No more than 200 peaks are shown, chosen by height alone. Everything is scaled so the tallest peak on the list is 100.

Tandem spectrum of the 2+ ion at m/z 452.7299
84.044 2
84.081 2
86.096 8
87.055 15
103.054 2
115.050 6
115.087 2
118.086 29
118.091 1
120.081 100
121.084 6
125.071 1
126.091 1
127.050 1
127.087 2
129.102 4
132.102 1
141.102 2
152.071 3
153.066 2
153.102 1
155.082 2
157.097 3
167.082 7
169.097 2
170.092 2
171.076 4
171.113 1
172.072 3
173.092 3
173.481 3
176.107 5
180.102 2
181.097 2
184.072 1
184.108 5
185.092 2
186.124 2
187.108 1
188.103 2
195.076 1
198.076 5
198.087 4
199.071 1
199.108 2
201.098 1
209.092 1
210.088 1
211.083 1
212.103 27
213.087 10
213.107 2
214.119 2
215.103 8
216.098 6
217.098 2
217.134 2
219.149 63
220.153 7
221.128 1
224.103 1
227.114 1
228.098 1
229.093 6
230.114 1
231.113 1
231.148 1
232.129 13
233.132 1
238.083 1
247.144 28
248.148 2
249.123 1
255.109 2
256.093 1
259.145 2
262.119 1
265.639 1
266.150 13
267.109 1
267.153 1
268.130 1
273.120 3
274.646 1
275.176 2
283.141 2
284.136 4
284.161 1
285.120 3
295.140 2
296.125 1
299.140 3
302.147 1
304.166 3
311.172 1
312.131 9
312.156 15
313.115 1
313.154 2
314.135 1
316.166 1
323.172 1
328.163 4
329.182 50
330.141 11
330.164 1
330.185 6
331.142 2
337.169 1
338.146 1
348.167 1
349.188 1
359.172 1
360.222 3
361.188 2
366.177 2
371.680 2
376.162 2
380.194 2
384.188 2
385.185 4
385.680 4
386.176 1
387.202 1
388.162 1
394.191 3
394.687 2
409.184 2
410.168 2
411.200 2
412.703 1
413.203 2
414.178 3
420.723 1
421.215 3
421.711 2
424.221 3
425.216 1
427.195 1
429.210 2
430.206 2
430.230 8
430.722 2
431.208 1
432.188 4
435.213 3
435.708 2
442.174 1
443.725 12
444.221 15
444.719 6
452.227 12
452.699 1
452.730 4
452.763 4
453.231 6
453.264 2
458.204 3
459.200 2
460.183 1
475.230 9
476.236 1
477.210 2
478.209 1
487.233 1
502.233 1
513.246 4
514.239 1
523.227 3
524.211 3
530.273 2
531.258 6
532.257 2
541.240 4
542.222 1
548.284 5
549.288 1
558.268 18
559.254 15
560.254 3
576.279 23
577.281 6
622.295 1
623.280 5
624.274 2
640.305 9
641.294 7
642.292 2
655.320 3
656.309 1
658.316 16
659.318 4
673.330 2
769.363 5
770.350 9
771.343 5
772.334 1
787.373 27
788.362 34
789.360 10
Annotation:
  118.086 y1
  232.129 y2
  329.182 y3
  430.230 y4
  658.316 y7
  247.144 b2
  304.166 b3
  361.188 b4
  475.230 b5
  576.279 b6
  673.330 b7
  787.373 b8
  214.119 y2-H2O
  215.103 y2-NH3
  311.172 y3-H2O
  312.156 y3-NH3
  413.203 y4-NH3
  640.305 y7-H2O
  641.294 y7-NH3
  458.204 b5-NH3
  558.268 b6-H2O
  559.254 b6-NH3
  655.320 b7-H2O
  656.309 b7-NH3
  769.363 b8-H2O
  770.350 b8-NH3
  219.149 a2
  548.284 a6
  443.725 parent-H2O²⁺
  444.221 parent-NH3²⁺
  452.730 parent²⁺
  115.050 internal-GG
  129.102 internal-VG-CO
  157.097 internal-VG
  171.113 internal-TP-CO
  172.072 internal-GN
  181.097 internal-TP-H2O
  184.108 internal-PN-CO
  188.103 internal-NT-CO
  198.087 internal-NT-H2O
  199.108 internal-TP
  212.103 internal-PN
  216.098 internal-NT
  229.093 internal-GGN
  255.109 internal-GNT-H2O
  273.120 internal-GNT
  328.163 internal-VGGN
  330.141 internal-GGNT
  427.195 internal-NTPN
  87.055 Imm-N
  120.081 Imm-F
  121.084 Imm-F iso1
  213.107 internal-PN iso1
  220.153 a2 iso1
  233.132 y2 iso1
  248.148 b2 iso1
  330.185 y3 iso1
  331.142 internal-GGNT iso1
  444.719 parent-NH3²⁺ iso1
  476.236 b5 iso1
  549.288 a6 iso1
  560.254 b6-NH3 iso1
  577.281 b6 iso1
  642.292 y7-NH3 iso1
  659.318 y7 iso1
Plausible peptides:
* FVGGNTPNV (confidence 99%)
Mods: none | Formula: C40H61N11O13 | Theoretical neutral mass: 903.4450 Da | Mass error: +0.2 ppm | Share of listed intensity explained: 65% | Cleavages seen: 7 of 8 | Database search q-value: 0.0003 | From protein: Apolipoprotein L2 (APOL2, Q9BQE5) | Location: 198-206 | Residues whose order the peaks leave open: F1-V2

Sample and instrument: Source organism: Homo sapiens. No protease was used to prepare these peptides. MS2 spectra: HCD, acquired on Orbitrap Fusion.